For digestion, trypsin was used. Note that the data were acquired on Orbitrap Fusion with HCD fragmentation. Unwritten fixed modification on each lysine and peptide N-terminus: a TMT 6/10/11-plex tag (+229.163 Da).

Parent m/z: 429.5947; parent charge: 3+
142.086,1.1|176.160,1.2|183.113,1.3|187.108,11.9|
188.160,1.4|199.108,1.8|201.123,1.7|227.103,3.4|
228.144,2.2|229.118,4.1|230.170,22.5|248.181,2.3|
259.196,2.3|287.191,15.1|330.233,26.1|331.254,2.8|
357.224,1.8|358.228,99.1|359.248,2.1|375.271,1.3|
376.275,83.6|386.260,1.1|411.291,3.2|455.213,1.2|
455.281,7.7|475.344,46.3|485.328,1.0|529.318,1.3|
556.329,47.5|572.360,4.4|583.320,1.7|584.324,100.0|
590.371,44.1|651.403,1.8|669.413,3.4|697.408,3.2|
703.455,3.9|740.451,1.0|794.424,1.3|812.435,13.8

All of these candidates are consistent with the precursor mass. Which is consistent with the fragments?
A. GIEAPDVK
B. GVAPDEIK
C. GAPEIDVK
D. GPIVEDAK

Select C (GAPEIDVK).

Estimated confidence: firm, 99%
Fragment matches: 199.108 -> int(PE-CO), 201.123 -> int(ID-CO), 227.103 -> int(PE), 229.118 -> int(ID), 230.170 -> intact tag, 259.196 -> a1+, 287.191 -> b1+, 330.233 -> a2+, 358.228 -> b2+, 359.248 -> y1-NH3+, 376.275 -> y1+, 455.213 -> int(PEID), 455.281 -> b3+, 475.344 -> y2+, 556.329 -> a4+, 572.360 -> y3-H2O+, 584.324 -> b4+, 590.371 -> y3+, 669.413 -> a5+, 697.408 -> b5+, 703.455 -> y4+, 794.424 -> b6-H2O+, 812.435 -> b6+